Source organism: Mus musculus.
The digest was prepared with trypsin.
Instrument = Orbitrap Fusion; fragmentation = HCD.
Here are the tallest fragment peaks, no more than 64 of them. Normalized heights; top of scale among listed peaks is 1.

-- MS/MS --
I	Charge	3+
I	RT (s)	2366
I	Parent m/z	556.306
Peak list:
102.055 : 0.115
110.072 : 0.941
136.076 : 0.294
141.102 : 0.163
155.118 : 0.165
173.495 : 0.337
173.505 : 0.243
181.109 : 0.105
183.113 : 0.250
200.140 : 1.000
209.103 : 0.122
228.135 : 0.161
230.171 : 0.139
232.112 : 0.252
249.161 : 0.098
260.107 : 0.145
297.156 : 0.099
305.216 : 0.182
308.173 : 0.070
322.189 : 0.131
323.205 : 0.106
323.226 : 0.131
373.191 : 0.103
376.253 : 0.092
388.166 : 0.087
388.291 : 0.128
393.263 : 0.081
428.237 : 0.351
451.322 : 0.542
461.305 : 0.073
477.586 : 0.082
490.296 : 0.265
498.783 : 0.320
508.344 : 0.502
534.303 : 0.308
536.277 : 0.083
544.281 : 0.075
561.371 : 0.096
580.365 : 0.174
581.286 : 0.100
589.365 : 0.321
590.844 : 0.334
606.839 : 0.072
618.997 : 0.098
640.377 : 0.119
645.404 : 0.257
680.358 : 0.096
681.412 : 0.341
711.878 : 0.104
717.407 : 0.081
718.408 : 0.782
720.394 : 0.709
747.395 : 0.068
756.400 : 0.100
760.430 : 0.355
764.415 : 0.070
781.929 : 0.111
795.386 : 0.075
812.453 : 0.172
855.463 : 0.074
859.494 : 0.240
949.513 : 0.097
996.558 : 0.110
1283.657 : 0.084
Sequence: (tmtpro)-ANVEHMTEK(tmtpro) - 99%
PTMs: a TMTpro tag on the N-terminus and a TMTpro tag on K9; Formula: C59[13C]14H121N15[15N]4O22S; Calculated monoisotopic mass: 1665.9005 Da; Backbone bonds with an ion: 8 of 8; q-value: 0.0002; Protein: ATP-dependent 6-phosphofructokinase, liver type (Pfkl, P12382); Neutral mass: 1665.896 Da; Order not shown by the fragments: none
Assignments:
mz,ion
102.055,Imm-E
110.072,Imm-H
305.216,whole tag
376.253,b(1)+
428.237,b(5)++
451.322,y(1)+
490.296,b(2)+
544.281,b(7)++
561.371,a(3)+
580.365,y(2)+
589.365,b(3)+
681.412,y(3)+
718.408,b(4)+
812.453,y(4)+
855.463,b(5)+
949.513,y(5)+